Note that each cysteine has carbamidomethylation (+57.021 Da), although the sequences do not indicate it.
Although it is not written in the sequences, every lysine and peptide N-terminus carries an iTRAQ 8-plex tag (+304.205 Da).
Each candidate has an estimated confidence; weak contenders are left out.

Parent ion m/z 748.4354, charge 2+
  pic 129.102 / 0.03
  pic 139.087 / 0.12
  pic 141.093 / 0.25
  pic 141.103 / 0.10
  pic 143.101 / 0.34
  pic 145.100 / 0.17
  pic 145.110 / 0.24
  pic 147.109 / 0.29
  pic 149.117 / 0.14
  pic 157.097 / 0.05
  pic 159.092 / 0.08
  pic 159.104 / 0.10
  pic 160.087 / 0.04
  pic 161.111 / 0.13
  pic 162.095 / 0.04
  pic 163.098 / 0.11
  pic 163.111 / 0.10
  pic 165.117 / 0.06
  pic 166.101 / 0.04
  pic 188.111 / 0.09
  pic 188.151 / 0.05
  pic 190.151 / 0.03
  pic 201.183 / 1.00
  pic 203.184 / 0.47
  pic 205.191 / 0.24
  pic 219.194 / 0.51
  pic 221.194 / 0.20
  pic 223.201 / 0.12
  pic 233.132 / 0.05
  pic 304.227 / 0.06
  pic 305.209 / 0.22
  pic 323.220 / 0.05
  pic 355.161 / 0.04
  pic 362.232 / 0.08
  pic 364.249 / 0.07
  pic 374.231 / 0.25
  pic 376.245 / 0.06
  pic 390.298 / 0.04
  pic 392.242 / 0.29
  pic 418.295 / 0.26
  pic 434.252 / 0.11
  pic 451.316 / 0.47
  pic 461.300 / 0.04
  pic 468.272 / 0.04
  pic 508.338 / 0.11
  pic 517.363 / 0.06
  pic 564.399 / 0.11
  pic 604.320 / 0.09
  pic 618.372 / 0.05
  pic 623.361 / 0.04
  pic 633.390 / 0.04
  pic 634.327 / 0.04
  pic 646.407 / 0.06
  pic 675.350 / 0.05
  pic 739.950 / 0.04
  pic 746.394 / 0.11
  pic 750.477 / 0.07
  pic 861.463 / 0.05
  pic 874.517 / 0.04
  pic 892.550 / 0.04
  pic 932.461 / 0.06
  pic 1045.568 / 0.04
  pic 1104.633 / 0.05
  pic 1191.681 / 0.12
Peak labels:
y1+ +K: 451.316
y2+ +I: 564.399
y3+ +W: 750.477
y5+ +AA: 892.550
y7+ +PD: 1104.633
b1+ +S: 392.242
b3+ +PD: 604.320
b4+ +A: 675.350
b5+ +A: 746.394
a1+: 364.249
a2+: 461.300
W immonium: 159.092
tag ion: 305.209
Best match: SPDAAWIK (99%)
Modifications: only the fixed ones
Elemental formula: C55[13C]14H110N16[15N]2O18
Bonds covered: 6 of 7
Protein: Putative restriction endonuclease domain-containing protein (MAE_62230, B0JL46)
Protein positions: 97-104
Protein's organism: Microcystis aeruginosa
Order not fixed by the main ion series: P2-D3

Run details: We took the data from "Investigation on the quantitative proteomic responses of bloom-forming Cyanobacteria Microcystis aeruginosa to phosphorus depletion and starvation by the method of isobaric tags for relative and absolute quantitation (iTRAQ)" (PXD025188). The sample was prepared from Microcystis aeruginosa. Enzyme used for proteolysis: trypsin. The instrument in this experiment was Q Exactive HF; ions were fragmented by HCD.